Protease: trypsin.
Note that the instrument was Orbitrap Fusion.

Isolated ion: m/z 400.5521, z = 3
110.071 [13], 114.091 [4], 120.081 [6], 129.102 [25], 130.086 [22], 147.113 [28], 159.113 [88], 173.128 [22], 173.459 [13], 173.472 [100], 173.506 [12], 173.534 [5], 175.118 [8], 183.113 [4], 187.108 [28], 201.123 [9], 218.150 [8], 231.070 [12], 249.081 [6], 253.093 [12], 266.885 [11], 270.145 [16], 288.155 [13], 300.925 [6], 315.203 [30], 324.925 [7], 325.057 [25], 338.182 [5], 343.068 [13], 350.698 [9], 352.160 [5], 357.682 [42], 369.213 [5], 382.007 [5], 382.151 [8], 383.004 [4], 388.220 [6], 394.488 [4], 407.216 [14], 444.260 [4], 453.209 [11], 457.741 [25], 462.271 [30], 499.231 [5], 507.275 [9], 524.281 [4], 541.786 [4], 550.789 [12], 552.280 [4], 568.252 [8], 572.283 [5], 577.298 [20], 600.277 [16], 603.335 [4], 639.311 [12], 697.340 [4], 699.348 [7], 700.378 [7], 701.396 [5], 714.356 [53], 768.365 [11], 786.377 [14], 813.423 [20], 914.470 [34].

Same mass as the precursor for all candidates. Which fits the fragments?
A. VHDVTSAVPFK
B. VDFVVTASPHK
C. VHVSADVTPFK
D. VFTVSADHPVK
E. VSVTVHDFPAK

Best fit: E
The matched b and y ions number 5 for A, 2 for B, 2 for C, 2 for D and 14 for E.

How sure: 0.99
Peak identities: 110.071 -> Imm-H; 120.081 -> Imm-F; 129.102 -> y1-H2O; 130.086 -> y1-NH3; 147.113 -> y1; 159.113 -> a2; 187.108 -> b2; 201.123 -> y2-NH3; 218.150 -> y2; 253.093 -> int HD; 270.145 -> int SVT-H2O; 288.155 -> int SVT; 315.203 -> y3; 338.182 -> int TVH; 352.160 -> int VHD; 357.682 -> y6++; 369.213 -> b4-H2O; 407.216 -> y7++; 444.260 -> y4-H2O; 453.209 -> int TVHD; 457.741 -> y8++; 462.271 -> y4; 499.231 -> int VHDF; 507.275 -> y9++; 541.786 -> y10-H2O++; 550.789 -> y10++; 577.298 -> y5; 714.356 -> y6; 813.423 -> y7; 914.470 -> y8